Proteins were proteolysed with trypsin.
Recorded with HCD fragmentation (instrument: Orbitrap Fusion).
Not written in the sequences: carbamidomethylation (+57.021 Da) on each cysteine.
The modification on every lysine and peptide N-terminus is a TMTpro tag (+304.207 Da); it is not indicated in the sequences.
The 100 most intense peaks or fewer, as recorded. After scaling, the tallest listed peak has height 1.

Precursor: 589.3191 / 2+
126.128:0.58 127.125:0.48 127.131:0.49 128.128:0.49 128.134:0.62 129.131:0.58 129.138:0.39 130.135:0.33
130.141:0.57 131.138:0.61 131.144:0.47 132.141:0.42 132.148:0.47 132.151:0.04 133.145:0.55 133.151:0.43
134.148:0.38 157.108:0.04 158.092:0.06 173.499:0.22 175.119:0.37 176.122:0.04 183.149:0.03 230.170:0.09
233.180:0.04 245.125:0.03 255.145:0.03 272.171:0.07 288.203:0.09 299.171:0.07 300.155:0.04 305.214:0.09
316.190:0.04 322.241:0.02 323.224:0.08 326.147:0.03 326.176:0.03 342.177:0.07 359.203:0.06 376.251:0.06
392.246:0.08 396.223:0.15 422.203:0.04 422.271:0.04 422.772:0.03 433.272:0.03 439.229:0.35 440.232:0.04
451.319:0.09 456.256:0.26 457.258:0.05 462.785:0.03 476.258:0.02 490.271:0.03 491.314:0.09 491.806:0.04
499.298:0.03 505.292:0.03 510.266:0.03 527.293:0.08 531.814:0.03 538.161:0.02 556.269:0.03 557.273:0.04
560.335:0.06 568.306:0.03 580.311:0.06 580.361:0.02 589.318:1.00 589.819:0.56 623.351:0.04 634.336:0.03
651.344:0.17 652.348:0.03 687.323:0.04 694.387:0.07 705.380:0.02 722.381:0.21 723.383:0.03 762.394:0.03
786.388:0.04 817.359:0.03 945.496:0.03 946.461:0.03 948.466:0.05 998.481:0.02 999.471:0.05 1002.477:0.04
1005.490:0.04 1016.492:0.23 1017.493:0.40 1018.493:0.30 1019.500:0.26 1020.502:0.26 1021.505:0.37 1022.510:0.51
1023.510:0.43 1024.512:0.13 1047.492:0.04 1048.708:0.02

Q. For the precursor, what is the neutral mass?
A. Computed: 1176.624 Da. Method: (m/z − 1.00728) × 2.

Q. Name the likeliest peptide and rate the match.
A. SVCAPPSR, 0.99

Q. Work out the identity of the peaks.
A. 126.13: reporter, 127.13: reporter, 127.13: reporter, 128.13: reporter, 128.13: reporter, 129.13: reporter, 129.14: reporter, 130.14: reporter, 130.14: reporter, 131.14: reporter, 131.14: reporter, 132.14: reporter, 132.15: reporter, 132.15: reporter, 133.15: reporter, 133.15: reporter, 134.15: reporter, 157.11: y1-18, 158.09: y1-17, 175.12: y1, 176.12: y1 isotope, 245.13: y2-17, 255.15: y5-18^2+, 305.21: cleaved tag, 342.18: y3-17, 359.20: y3, 392.25: b1, 439.23: y4-17, 440.23: y4-17 isotope, 456.26: y4, 457.26: y4 isotope, 491.31: b2, 510.27: y5-17, 527.29: y5, 580.31: prec-18^2+, 589.32: prec^2+, 589.82: prec^2+ isotope, 623.35: a3, 651.34: b3, 652.35: b3 isotope, 687.32: y6, 694.39: a4, 722.38: b4, 723.38: b4 isotope, 786.39: y7